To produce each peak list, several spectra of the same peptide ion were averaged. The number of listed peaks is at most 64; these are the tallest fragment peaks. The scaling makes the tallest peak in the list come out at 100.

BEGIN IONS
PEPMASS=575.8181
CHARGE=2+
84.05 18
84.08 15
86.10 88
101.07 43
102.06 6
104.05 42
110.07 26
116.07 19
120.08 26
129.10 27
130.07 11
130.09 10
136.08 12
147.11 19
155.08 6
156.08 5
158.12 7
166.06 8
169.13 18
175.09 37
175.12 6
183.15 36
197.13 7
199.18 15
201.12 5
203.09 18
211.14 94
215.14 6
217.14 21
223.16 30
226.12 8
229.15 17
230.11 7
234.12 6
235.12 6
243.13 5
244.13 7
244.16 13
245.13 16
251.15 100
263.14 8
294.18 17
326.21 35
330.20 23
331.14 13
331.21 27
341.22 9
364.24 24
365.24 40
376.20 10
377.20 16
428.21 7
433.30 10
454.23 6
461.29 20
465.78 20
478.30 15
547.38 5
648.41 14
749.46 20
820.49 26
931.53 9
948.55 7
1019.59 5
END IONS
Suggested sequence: MAQATGILAFK (very high, 99%)
PTMs: none
Chemical formula: C52H87N13O14S
Bond coverage: 8 of 10
Taxon: Escherichia coli
Residues the ladder does not order: G6-I7, L8-A9
Peaks accounted for: 84.05 (imm. Q-17) | 84.08 (imm. K-17) | 86.10 (imm. L/I) | 101.07 (imm. Q) | 104.05 (imm. M) | 120.08 (imm. F) | 129.10 (y(1)-18) | 130.09 (y(1)-17) | 147.11 (y(1)) | 175.09 (a(2)) | 203.09 (b(2)) | 230.11 (int. ATG) | 294.18 (y(2)) | 331.14 (b(3)) | 465.78 (y(9)-18^2+) | 478.30 (y(4)) | 648.41 (y(6)) | 749.46 (y(7)) | 820.49 (y(8)) | 931.53 (y(9)-17) | 948.55 (y(9)) | 1019.59 (y(10))

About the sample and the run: The sample was prepared from Escherichia coli. Fragmentation technique: HCD.